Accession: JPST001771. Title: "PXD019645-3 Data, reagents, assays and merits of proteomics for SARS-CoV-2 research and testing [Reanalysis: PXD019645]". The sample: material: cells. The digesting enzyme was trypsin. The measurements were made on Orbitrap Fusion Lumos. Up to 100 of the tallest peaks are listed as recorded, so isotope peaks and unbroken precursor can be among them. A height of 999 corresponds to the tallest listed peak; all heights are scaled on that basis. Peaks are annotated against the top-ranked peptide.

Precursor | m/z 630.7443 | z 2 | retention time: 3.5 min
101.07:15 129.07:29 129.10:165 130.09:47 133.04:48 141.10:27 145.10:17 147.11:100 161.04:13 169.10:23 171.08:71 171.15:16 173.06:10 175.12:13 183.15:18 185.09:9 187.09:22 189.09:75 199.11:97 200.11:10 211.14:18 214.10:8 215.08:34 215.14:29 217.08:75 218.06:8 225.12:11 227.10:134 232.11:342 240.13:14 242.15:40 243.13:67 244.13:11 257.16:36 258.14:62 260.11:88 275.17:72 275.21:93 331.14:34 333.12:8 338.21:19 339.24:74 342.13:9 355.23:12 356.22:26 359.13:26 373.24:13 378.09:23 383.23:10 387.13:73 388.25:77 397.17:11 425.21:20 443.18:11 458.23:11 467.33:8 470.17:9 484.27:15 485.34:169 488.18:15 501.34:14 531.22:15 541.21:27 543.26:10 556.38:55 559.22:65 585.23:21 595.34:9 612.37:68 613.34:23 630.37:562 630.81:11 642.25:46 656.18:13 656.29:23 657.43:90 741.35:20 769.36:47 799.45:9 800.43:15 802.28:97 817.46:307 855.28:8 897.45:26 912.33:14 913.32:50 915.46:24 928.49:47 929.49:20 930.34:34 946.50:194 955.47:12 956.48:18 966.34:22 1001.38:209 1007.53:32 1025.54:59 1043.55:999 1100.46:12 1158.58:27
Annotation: [(101.07, "immonium Q"), (129.10, "y1-H2O"), (130.09, "y1-NH3"), (133.04, "a1"), (147.11, "y1"), (232.11, "a2"), (244.13, "y2-H2O"), (260.11, "b2"), (331.14, "b3"), (378.09, "int. C(+57.02)GC(+57.02)"), (585.23, "y4"), (642.25, "y5"), (802.28, "y6"), (912.33, "y7-H2O"), (913.32, "y7-NH3"), (930.34, "y7"), (1001.38, "y8"), (1100.46, "y9")]
Sequence: C(+57.02)VAQC(+57.02)GC(+57.02)YDK 99%
Mods: carbamidomethylation on C1, carbamidomethylation on C5 and carbamidomethylation on C7 | Monoisotopic mass: 1259.4733 Da | Precursor error: +0.6 ppm | Bond coverage: 7 of 9 | Precursor neutral mass: 1259.474 Da